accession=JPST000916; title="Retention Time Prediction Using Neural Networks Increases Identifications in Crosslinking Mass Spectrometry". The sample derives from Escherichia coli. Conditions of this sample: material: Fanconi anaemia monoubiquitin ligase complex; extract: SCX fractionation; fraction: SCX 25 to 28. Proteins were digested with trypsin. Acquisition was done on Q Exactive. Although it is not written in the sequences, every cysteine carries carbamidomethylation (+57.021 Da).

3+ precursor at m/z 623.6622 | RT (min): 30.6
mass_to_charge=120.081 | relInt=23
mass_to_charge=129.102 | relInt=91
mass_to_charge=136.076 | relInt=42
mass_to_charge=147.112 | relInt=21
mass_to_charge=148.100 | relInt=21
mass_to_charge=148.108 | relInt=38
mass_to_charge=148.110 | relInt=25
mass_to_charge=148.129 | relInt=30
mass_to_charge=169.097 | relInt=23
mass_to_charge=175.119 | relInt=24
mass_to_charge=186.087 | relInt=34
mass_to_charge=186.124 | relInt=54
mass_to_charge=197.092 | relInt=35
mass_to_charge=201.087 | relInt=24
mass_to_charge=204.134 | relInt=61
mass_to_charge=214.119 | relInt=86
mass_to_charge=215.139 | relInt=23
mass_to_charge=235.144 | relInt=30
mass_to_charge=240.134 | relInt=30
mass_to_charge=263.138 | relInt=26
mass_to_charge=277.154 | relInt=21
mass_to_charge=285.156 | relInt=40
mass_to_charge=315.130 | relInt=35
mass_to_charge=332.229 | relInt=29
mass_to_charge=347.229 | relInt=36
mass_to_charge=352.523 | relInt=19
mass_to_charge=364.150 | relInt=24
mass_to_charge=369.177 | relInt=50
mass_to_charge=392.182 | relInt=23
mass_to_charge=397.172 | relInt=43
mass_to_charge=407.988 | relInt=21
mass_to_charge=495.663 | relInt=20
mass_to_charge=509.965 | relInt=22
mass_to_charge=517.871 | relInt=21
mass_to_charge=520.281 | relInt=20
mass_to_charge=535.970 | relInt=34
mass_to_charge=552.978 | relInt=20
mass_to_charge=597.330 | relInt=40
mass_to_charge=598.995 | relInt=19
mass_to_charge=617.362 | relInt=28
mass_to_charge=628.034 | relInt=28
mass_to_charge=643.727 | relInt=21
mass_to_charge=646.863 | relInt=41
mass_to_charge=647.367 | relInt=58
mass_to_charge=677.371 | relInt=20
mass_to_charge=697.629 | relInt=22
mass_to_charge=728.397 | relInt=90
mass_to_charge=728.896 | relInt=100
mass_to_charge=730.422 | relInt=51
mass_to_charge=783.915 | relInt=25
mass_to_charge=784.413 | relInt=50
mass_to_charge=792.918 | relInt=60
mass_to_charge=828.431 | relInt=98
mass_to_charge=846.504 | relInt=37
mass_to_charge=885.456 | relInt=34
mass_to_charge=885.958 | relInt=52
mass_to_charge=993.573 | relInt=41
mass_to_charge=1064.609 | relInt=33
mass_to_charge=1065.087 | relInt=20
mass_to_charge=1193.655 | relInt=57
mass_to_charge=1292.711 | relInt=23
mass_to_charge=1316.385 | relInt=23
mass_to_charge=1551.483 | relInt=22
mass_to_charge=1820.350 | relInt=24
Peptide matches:
- VNAEYVEAFTKGEVKGK [99%]
Mods: none | Formula: C84H133N21O27 | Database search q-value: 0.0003 | Protein's organism: Escherichia coli | Observed mass: 1867.965 Da | Order not shown by the fragments: T10-K11, G12-V14
Annotated peaks:
mass_to_charge=120.081 | relInt=23 | label=imm. F
mass_to_charge=129.102 | relInt=91 | label=y1-H2O+
mass_to_charge=136.076 | relInt=42 | label=imm. Y
mass_to_charge=147.112 | relInt=21 | label=y1+
mass_to_charge=148.100 | relInt=21 | label=n/a
mass_to_charge=148.108 | relInt=38 | label=n/a
mass_to_charge=148.110 | relInt=25 | label=n/a
mass_to_charge=148.129 | relInt=30 | label=n/a
mass_to_charge=169.097 | relInt=23 | label=n/a
mass_to_charge=175.119 | relInt=24 | label=n/a
mass_to_charge=186.087 | relInt=34 | label=internal-NA
mass_to_charge=186.124 | relInt=54 | label=a2+
mass_to_charge=197.092 | relInt=35 | label=b2-NH3+
mass_to_charge=201.087 | relInt=24 | label=internal-AE
mass_to_charge=204.134 | relInt=61 | label=y2+
mass_to_charge=214.119 | relInt=86 | label=b2+
mass_to_charge=215.139 | relInt=23 | label=n/a
mass_to_charge=235.144 | relInt=30 | label=internal-YV-CO
mass_to_charge=240.134 | relInt=30 | label=n/a
mass_to_charge=263.138 | relInt=26 | label=internal-YV
mass_to_charge=277.154 | relInt=21 | label=n/a
mass_to_charge=285.156 | relInt=40 | label=b3+
mass_to_charge=315.130 | relInt=35 | label=internal-NAE
mass_to_charge=332.229 | relInt=29 | label=y3+
mass_to_charge=347.229 | relInt=36 | label=n/a
mass_to_charge=352.523 | relInt=19 | label=n/a
mass_to_charge=364.150 | relInt=24 | label=internal-AEY
mass_to_charge=369.177 | relInt=50 | label=n/a
mass_to_charge=392.182 | relInt=23 | label=internal-EYV
mass_to_charge=397.172 | relInt=43 | label=b4-NH3+
mass_to_charge=407.988 | relInt=21 | label=n/a
mass_to_charge=495.663 | relInt=20 | label=n/a
mass_to_charge=509.965 | relInt=22 | label=n/a
mass_to_charge=517.871 | relInt=21 | label=n/a
mass_to_charge=520.281 | relInt=20 | label=n/a
mass_to_charge=535.970 | relInt=34 | label=n/a
mass_to_charge=552.978 | relInt=20 | label=n/a
mass_to_charge=597.330 | relInt=40 | label=y11++
mass_to_charge=598.995 | relInt=19 | label=n/a
mass_to_charge=617.362 | relInt=28 | label=y6+
mass_to_charge=628.034 | relInt=28 | label=n/a
mass_to_charge=643.727 | relInt=21 | label=n/a
mass_to_charge=646.863 | relInt=41 | label=y12++
mass_to_charge=647.367 | relInt=58 | label=y12++ iso1
mass_to_charge=677.371 | relInt=20 | label=n/a
mass_to_charge=697.629 | relInt=22 | label=n/a
mass_to_charge=728.397 | relInt=90 | label=y13++
mass_to_charge=728.896 | relInt=100 | label=y13++ iso1
mass_to_charge=730.422 | relInt=51 | label=n/a
mass_to_charge=783.915 | relInt=25 | label=y14-H2O++
mass_to_charge=784.413 | relInt=50 | label=n/a
mass_to_charge=792.918 | relInt=60 | label=y14++
mass_to_charge=828.431 | relInt=98 | label=y15++
mass_to_charge=846.504 | relInt=37 | label=y8+
mass_to_charge=885.456 | relInt=34 | label=y16++
mass_to_charge=885.958 | relInt=52 | label=y16++ iso1
mass_to_charge=993.573 | relInt=41 | label=y9+
mass_to_charge=1064.609 | relInt=33 | label=y10+
mass_to_charge=1065.087 | relInt=20 | label=n/a
mass_to_charge=1193.655 | relInt=57 | label=y11+
mass_to_charge=1292.711 | relInt=23 | label=y12+
mass_to_charge=1316.385 | relInt=23 | label=n/a
mass_to_charge=1551.483 | relInt=22 | label=n/a
mass_to_charge=1820.350 | relInt=24 | label=n/a